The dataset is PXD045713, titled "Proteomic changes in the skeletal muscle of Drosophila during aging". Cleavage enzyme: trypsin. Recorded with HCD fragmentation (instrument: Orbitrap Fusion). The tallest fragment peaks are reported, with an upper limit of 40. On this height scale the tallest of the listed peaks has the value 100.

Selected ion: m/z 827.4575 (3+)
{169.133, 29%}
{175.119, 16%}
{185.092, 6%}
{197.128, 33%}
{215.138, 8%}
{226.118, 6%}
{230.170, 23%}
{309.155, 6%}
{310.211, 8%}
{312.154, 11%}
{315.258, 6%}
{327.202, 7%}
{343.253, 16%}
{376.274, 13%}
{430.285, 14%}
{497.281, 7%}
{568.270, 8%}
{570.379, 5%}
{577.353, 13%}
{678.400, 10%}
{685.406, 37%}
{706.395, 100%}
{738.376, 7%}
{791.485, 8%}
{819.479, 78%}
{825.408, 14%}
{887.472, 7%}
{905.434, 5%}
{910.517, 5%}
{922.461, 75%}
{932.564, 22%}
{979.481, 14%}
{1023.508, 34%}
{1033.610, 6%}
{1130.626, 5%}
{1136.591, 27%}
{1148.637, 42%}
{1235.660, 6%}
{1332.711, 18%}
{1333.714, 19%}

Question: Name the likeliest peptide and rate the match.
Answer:
1. [TMT6plex]-ISFEILTDPVITPSGITYER 0.90

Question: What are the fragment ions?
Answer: 175.119 -> y1 | 568.270 -> y4 | 738.376 -> y6 | 825.408 -> y7 | 922.461 -> y8 | 1023.508 -> y9 | 1136.591 -> y10 | 1235.660 -> y11 | 1332.711 -> y12 | 343.253 -> b1 | 430.285 -> b2 | 577.353 -> b3 | 706.395 -> b4 | 819.479 -> b5 | 932.564 -> b6 | 1033.610 -> b7 | 1148.637 -> b8 | 905.434 -> y8-NH3 | 1130.626 -> b8-H2O | 315.258 -> a1 | 678.400 -> a4 | 791.485 -> a5 | 169.133 -> internal PV-CO | 185.092 -> internal PS | 197.128 -> internal PV | 215.138 -> internal LT | 310.211 -> internal PVI | 312.154 -> internal DPV | 230.170 -> cleaved tag | 1333.714 -> y12 iso1

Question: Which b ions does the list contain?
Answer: b1, b2, b3, b4, b5, b6, b7 and b8.

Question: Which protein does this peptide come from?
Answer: E3 ubiquitin-protein ligase CHIP (STUB1, Q9XYW6), residues 221 to 240.

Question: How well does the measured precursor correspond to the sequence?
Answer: Error in ppm: +3.8 (calculated m/z 827.4544).